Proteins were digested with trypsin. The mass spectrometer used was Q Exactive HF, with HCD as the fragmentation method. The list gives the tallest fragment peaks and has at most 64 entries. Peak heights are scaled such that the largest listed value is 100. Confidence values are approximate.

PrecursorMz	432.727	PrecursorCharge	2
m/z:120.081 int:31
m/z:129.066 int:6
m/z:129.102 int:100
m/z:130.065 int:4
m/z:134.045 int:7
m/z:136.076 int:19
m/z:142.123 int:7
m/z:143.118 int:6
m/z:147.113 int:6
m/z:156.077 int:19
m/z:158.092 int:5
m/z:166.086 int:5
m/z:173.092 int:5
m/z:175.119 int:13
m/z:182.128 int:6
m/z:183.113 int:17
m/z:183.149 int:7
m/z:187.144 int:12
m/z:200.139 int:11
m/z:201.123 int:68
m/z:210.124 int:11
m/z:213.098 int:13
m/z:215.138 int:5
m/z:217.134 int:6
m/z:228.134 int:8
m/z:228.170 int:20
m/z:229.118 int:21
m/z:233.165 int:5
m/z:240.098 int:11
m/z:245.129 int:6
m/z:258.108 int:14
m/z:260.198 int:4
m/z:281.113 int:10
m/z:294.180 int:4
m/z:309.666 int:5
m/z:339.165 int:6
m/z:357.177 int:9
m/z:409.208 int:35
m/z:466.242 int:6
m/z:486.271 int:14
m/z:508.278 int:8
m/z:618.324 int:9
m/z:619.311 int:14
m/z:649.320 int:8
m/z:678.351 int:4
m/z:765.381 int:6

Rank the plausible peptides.
VEQVKFD [0.99]

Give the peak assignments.
Imm-F at 120.081; y1 at 134.045; a2 at 201.123; b2 at 229.118; y2 at 281.113; y5-H2O(2+) at 309.666; b3-H2O at 339.165; b3 at 357.177; y3 at 409.208; y4 at 508.278; y5-H2O at 618.324; y5-NH3 at 619.311; y6 at 765.381

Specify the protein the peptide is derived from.
Villin-1 (Vil1, Q62468), residues 370 to 376.

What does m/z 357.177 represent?
The peak at m/z 357.177 belongs to b3, i.e. the first 3 residues (VEQ), charge 1+.